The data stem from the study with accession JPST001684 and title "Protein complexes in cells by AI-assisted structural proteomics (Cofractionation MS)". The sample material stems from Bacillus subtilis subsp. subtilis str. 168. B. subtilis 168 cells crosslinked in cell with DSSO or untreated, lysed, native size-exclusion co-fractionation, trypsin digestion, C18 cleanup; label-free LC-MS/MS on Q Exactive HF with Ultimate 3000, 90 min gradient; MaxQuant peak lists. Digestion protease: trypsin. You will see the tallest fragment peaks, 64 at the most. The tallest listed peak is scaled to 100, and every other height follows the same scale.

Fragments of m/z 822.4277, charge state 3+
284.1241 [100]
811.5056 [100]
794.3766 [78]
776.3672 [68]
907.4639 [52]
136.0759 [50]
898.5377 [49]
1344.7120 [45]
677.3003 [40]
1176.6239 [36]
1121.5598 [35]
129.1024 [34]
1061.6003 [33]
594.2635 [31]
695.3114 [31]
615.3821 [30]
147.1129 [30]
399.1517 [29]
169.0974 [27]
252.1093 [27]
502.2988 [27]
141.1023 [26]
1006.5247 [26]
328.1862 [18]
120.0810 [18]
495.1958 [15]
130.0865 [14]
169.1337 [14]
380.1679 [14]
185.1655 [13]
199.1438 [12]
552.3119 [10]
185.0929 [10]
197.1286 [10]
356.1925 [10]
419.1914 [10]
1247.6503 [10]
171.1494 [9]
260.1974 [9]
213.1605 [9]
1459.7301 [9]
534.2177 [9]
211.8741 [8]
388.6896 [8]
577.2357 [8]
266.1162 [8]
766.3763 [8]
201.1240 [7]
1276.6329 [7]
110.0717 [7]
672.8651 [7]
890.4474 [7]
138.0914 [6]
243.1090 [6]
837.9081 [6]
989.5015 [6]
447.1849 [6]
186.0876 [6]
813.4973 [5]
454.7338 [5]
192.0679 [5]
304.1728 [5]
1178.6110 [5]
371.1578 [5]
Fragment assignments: 147.1129 (y1 +K), 260.1974 (y2 +I), 502.2988 (y4 +NQ), 615.3821 (y5 +L), 811.5056 (y7 +PV), 898.5377 (y8 +S), 1061.6003 (y9 +Y), 1176.6239 (y10 +D), 1344.7120 (y12 +PA), 672.8651 (y12++), 252.1093 (b2 +NH), 380.1679 (b3 +Q), 495.1958 (b4 +D), 594.2635 (b5 +V), 695.3114 (b6 +T), 794.3766 (b7 +V), 907.4639 (b8 +I), 1006.5247 (b9 +V), 1121.5598 (b10 +D), 129.1024 (y1-H2O), 130.0865 (y1-NH3), 577.2357 (b5-NH3), 677.3003 (b6-H2O), 776.3672 (b7-H2O), 388.6896 (b7-H2O++), 989.5015 (b9-NH3), 141.1023 (internal PA-CO), 169.0974 (internal PA), 169.1337 (internal PV-CO), 185.0929 (internal SP), 185.1655 (internal VI-CO), 197.1286 (internal PV), 201.1240 (internal VT), 213.1605 (internal VI), 243.1090 (internal NQ), 284.1241 (internal DPA), 328.1862 (internal IVD), 356.1925 (internal LNQ), 399.1517 (internal DPAD), 447.1849 (internal PADY), 534.2177 (internal PADYS), 552.3119 (internal PVLNQ), 110.0717 (immonium H), 136.0759 (immonium Y)
Peptide call: NHQDVTVIVDPADYSPVLNQIK (99%)
Modifications: none
Calculated monoisotopic mass: 2464.2598 Da
Bond coverage: 17 of 21
Source protein: Bifunctional purine biosynthesis protein PurH (purH, P12048)
Position in protein: 138-159
Observed mass: 2464.261 Da
Stretches of unproven order: N1-H2, P11-A12, P16-V17, N19-Q20